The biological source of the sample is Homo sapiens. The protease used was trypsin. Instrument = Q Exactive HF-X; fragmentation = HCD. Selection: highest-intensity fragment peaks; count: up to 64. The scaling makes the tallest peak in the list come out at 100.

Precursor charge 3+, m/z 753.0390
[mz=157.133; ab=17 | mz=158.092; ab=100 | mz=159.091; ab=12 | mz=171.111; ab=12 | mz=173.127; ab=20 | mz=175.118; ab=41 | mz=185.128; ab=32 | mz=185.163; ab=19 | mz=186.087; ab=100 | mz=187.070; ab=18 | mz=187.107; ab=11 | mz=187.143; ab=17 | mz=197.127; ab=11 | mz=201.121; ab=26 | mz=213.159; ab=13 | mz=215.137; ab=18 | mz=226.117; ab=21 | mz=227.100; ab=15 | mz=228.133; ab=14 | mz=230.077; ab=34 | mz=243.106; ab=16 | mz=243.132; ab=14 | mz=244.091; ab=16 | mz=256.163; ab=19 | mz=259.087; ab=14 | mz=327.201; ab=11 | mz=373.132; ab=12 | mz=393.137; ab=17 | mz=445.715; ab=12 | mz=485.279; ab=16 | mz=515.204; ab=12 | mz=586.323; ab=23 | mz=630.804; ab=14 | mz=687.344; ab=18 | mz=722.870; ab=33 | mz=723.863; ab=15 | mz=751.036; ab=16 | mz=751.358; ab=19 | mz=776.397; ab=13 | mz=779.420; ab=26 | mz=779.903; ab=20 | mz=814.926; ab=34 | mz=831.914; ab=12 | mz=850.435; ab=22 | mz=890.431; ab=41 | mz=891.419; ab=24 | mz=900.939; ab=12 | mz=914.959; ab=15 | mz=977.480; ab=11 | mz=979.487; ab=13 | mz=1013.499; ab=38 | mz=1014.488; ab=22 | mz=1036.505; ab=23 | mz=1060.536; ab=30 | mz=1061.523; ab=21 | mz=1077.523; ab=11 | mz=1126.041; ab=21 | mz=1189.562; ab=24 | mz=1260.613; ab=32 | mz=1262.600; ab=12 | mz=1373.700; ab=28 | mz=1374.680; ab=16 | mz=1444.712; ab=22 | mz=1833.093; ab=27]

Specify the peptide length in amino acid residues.
23 residues in total.

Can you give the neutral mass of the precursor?
The calculation (m/z − 1.00728) × 3 returns 2256.095 Da.

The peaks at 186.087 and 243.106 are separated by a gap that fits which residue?
The difference is 57.019, which corresponds to glycine (G), residue mass 57.021.

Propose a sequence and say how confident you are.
{"NAGGEEAALALAEGLHCGSALFR": "99%"}

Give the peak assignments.
157.13,int. AL-CO
158.09,a2
171.11,int. GL
175.12,y1
185.13,int. AL
186.09,b2
187.07,int. GE
243.11,b3
244.09,int. GGE
256.16,int. AAL
327.20,int. AALA
373.13,int. GGEE
445.72,y8^2
630.80,y12^2
687.34,y13^2
722.87,y14^2
779.42,y15^2
814.93,y16^2
850.44,y17^2
890.43,y8
914.96,y18^2
979.49,y19^2
1036.51,y21^2
1060.54,y10
1189.56,y11
1260.61,y12
1373.70,y13
1444.71,y14